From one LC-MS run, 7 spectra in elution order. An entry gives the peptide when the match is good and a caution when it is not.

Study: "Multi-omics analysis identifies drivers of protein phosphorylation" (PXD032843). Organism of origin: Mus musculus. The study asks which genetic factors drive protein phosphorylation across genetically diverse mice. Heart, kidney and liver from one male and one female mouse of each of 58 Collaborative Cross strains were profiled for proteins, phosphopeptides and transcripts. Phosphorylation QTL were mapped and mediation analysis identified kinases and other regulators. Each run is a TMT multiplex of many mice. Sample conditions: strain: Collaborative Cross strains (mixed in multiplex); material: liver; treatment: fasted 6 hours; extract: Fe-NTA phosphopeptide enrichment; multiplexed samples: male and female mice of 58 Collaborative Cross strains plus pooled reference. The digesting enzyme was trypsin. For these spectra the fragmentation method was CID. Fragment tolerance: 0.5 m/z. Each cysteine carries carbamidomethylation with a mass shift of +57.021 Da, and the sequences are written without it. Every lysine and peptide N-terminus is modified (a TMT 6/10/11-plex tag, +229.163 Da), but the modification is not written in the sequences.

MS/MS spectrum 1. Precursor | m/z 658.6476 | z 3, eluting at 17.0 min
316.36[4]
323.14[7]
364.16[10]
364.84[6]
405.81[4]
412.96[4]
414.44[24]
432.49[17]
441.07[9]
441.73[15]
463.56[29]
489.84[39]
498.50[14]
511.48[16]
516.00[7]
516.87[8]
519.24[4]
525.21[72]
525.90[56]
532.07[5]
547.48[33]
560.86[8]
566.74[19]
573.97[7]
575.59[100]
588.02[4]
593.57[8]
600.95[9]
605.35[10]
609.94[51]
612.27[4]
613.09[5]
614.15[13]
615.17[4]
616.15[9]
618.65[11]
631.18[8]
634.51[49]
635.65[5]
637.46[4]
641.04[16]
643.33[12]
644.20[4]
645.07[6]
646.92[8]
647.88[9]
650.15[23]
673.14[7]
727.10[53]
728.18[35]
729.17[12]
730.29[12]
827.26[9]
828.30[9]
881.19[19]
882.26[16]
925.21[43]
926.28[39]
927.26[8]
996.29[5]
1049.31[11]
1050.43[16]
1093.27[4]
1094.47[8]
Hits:
1. HSASDPGPAPVVNSSS(ph)R	40%
2. HSASDPGPAPVVNS(ph)SSR	30%
3. HSASDPGPAPVVNSS(ph)SR	30%
Localization is not certain.
Taxon: Mus musculus
Peak labels, taking the likeliest candidate:
y4: 516.00
y7: 828.30
y8: 925.21
y8(2+): 463.56
y9: 996.29
y10: 1093.27
y10(2+): 547.48
y11(2+): 575.59
b4: 612.27
b5: 727.10
b5(2+): 364.16
b7: 881.19
b7(2+): 441.07
b8(2+): 489.84
b9: 1049.31
y5-H3PO4: 532.07
y5-NH3: 613.09
y6-H3PO4: 631.18
y8-H3PO4: 827.26
y11-H2O(2+): 566.74
b11-H2O(2+): 614.15
y7(2+) or y8-H3PO4(2+): 414.44
y9(2+) or y10-H3PO4(2+): 498.50
b3 or b9(2+): 525.21

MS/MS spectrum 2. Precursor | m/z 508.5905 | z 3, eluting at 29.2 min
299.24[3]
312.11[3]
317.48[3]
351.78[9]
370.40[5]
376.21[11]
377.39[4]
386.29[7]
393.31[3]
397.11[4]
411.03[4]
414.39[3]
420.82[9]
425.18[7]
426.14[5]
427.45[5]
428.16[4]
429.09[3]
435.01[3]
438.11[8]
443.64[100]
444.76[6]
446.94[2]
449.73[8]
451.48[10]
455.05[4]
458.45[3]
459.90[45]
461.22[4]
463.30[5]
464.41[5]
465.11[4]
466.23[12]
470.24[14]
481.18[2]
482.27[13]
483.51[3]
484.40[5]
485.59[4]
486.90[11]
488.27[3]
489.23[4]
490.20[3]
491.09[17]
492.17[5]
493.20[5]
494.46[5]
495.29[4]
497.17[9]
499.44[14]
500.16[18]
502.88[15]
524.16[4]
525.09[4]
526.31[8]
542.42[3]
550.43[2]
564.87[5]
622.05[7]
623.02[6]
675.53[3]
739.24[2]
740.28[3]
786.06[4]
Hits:
1. SPQY(ph)SQVIHR	45%
2. S(ph)PQYSQVIHR	40%
3. SPQYS(ph)QVIHR	5%
Localization is not certain.
Peak labels, taking the likeliest candidate:
y2: 312.11
y3: 425.18
b2: 414.39
parent-H2O(3+): 502.88

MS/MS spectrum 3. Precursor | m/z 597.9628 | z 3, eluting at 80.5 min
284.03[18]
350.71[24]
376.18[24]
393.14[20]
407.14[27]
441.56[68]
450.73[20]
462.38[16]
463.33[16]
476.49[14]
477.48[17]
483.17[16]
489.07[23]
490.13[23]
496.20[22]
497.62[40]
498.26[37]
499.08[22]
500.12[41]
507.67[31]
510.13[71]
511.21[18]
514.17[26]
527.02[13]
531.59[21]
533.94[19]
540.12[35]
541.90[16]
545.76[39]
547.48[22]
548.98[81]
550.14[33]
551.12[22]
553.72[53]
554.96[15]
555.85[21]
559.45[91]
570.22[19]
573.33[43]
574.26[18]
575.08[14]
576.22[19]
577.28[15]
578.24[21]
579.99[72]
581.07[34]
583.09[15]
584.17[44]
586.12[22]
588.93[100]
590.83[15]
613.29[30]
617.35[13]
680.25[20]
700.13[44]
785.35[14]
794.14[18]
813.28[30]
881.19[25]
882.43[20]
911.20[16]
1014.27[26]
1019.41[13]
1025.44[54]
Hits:
1. S(ph)QSWLSNIGPTHR	50%
2. SQS(ph)WLSNIGPTHR	45%
Localization is not certain.
Taxon: Mus musculus
Peak labels, taking the likeliest candidate:
y4: 510.13
y6: 680.25
y8(2+): 441.56
y9(2+): 497.62
y10(2+): 590.83
b6(2+): 500.12
b8(2+): 613.29
b6-H3PO4(2+): 450.73
b7-H3PO4(2+): 507.67
a3: 584.17
y4 M+1: 511.21

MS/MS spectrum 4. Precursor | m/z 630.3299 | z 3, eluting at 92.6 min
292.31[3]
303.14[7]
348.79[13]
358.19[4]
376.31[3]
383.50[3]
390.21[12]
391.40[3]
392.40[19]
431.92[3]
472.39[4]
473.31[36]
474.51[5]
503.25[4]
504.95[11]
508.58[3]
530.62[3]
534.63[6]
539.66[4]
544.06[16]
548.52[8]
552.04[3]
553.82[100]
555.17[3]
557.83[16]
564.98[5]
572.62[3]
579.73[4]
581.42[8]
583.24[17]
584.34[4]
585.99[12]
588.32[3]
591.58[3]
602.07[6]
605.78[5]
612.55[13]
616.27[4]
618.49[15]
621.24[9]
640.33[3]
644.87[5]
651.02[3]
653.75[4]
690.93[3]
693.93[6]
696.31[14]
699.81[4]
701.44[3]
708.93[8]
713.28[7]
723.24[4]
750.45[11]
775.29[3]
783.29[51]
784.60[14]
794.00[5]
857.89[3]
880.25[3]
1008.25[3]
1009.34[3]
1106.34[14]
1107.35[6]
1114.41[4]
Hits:
1. GAPQLSPES(ph)PLLSGAR	99%
Mods: phosphorylation on S9
Chemical formula: C76[13C]4H135N21[15N]O28P
Taxon: Mus musculus
Peak labels:
y3: 303.14
y4: 390.21
y5: 503.25
y6: 616.27
y7: 713.28
y10: 1106.34
y10(2+): 553.82
y12(2+): 653.75
b2: 358.19
b4: 583.24
b5: 696.31
b5(2+): 348.79
b6: 783.29
b12(2+): 750.45
b12-H3PO4(2+): 701.44
y4 M+1: 391.40
b4 M+1: 584.34
y10 M+1: 1107.35

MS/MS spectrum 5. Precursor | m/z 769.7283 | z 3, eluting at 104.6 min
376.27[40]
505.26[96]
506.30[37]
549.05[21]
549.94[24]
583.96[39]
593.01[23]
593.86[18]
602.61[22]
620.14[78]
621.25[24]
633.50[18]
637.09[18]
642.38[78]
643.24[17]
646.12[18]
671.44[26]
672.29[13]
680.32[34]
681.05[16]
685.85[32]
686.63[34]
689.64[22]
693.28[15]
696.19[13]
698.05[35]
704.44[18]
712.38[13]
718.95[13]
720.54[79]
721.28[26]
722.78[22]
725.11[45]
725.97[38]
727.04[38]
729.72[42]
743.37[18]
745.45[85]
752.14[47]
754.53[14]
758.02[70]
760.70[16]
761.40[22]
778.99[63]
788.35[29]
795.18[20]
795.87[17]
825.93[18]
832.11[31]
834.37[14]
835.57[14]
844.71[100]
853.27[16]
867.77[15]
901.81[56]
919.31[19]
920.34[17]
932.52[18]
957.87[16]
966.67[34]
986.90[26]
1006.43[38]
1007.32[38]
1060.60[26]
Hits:
1. RGSISSMSS(ph)VSSVLDEK	40%
2. RGSISSMS(ph)SVSSVLDEK	20%
3. RGSISSMSSVS(ph)SVLDEK	20%
4. RGSISSMSSVSS(ph)VLDEK	5%
Localization is not certain.
Taxon: Mus musculus
Peak labels, taking the likeliest candidate:
y1: 376.27
y2: 505.26
y3: 620.14
y6: 919.31
y7: 1006.43
y9(2+): 637.09
y10(2+): 680.32
b14(2+): 844.71
b15(2+): 901.81
b16(2+): 966.67
b5-H2O: 712.38
y2 M+1: 506.30
y3 M+1: 621.25

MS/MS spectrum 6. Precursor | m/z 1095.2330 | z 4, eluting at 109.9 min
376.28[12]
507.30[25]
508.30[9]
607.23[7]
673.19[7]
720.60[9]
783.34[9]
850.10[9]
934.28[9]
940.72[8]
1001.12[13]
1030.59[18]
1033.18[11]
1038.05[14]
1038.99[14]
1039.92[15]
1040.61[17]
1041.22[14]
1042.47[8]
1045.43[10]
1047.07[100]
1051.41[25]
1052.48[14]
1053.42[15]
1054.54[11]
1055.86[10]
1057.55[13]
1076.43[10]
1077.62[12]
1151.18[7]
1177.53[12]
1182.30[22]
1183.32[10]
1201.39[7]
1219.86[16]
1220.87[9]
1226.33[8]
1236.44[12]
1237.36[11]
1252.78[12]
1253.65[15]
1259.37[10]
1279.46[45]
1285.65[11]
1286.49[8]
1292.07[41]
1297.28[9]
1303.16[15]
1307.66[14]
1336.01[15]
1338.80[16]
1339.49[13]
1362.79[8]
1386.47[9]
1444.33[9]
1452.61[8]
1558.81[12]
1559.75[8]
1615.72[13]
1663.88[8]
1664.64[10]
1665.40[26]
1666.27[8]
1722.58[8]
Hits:
1. QTS(ph)DS(ph)SVGVNHVSSTTSLGEDYEDDDLVNSDEVMK	15%
2. QT(ph)SDS(ph)SVGVNHVSSTTSLGEDYEDDDLVNSDEVMK	10%
3. QTS(ph)DSS(ph)VGVNHVSSTTSLGEDYEDDDLVNSDEVMK	5%
4. QT(ph)S(ph)DSSVGVNHVSSTTSLGEDYEDDDLVNSDEVMK	5%
Localization is not certain.
Peak labels, taking the likeliest candidate:
y1: 376.28
y2: 507.30
y7: 1051.41
y19(2+): 1201.39
b8: 1151.18
b20(2+): 1182.30
b28(2+): 1664.64
b7-H2O: 1076.43
b8-H3PO4: 1053.42
b18-H3PO4(2+): 1039.92
y2 M+1: 508.30
y7 M+1: 1052.48
b8-H3PO4 M+1: 1054.54

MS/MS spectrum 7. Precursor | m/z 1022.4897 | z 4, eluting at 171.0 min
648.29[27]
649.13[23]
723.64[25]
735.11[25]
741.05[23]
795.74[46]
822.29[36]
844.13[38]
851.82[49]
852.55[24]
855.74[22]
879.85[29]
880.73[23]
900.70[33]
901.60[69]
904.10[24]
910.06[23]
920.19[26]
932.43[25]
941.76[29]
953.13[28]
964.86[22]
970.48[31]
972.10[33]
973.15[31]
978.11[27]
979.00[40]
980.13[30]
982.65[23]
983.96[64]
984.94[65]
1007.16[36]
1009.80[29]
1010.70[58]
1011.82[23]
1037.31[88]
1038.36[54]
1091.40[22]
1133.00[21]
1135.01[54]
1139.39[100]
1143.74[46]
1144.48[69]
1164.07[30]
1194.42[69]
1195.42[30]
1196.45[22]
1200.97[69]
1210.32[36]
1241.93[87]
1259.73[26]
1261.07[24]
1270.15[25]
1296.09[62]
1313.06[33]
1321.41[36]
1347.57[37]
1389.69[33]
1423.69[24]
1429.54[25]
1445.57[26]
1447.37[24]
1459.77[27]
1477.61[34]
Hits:
1. GQYYGGS(ph)LPNVNQIGSSSVDLAFQTPFQSSGLDTSR	55%
2. GQYYGGSLPNVNQIGS(ph)SSVDLAFQTPFQSSGLDTSR	5%
3. GQYY(ph)GGSLPNVNQIGSSSVDLAFQTPFQSSGLDTSR	5%
4. GQY(ph)YGGSLPNVNQIGSSSVDLAFQTPFQSSGLDTSR	5%
Localization is not certain.
Peak labels, taking the likeliest candidate:
y6: 648.29
y7: 735.11
y8: 822.29
y11: 1194.42
y13: 1423.69
y18(2+): 984.94
y22(2+): 1144.48
y23(2+): 1200.97
y25(2+): 1321.41
b11: 1445.57
b25(2+): 1447.37
y9-H2O: 932.43
b11-H3PO4 or b24-H3PO4(2+): 1347.57
y11 M+1: 1195.42